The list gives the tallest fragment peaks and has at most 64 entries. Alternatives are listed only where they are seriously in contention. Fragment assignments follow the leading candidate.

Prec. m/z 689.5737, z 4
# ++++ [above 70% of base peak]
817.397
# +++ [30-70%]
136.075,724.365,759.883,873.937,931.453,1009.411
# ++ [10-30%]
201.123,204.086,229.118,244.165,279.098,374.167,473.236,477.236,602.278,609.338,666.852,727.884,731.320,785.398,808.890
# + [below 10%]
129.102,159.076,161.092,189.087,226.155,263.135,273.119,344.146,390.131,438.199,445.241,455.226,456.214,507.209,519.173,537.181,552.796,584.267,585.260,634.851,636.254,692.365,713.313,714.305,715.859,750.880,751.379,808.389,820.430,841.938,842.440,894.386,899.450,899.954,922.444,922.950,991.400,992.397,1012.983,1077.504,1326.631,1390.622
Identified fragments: 244.165 = y2, 552.796 = y9²⁺, 609.338 = y10²⁺, 666.852 = y11²⁺, 724.365 = y12²⁺, 759.883 = y13²⁺, 817.397 = y14²⁺, 873.937 = y15²⁺, 931.453 = y16²⁺, 1012.983 = y17²⁺, 1077.504 = y18²⁺, 189.087 = b2, 374.167 = b4, 473.236 = b5, 602.278 = b6, 731.320 = b7, 894.386 = b8, 1009.411 = b9, 129.102 = y1-H2O, 226.155 = y2-H2O, 634.851 = y11-CH4SO²⁺, 692.365 = y12-CH4SO²⁺, 727.884 = y13-CH4SO²⁺, 750.880 = y13-H2O²⁺, 785.398 = y14-CH4SO²⁺, 808.389 = y14-H2O²⁺, 808.890 = y14-NH3²⁺, 841.938 = y15-CH4SO²⁺, 899.450 = y16-CH4SO²⁺, 922.444 = y16-H2O²⁺, 455.226 = b5-H2O, 456.214 = b5-NH3, 584.267 = b6-H2O, 713.313 = b7-H2O, 991.400 = b9-H2O, 161.092 = a2, 445.241 = a5, 201.123 = internal VE-CO, 229.118 = internal VE, 273.119 = internal SGQ, 279.098 = internal YD, 344.146 = internal DLD, 507.209 = internal YDLD, 537.181 = internal EEYD, 136.075 = immonium Y, 751.379 = y13-H2O²⁺ iso1, 842.440 = y15-CH4SO²⁺ iso1, 899.954 = y16-CH4SO²⁺ iso1, 922.950 = y16-H2O²⁺ iso1, 992.397 = b9-H2O iso1
Likeliest peptide: TSGQVEEYDLDADDINSRVEM(ox)KPK
Match probability: 99%
Elemental formula: C114H183N31O46S
Calculated mass: 2754.2654 Da
Intensity explained: 89%
Protein: Aquaporin-1 (AQP1, P29972)
Residues: 246-269
Precursor neutral mass: 2754.266 Da

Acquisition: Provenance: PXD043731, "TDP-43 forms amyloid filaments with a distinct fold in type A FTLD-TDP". The sample originates from Homo sapiens. The digest was prepared with chymotrypsin. These are HCD spectra acquired on Orbitrap Eclipse.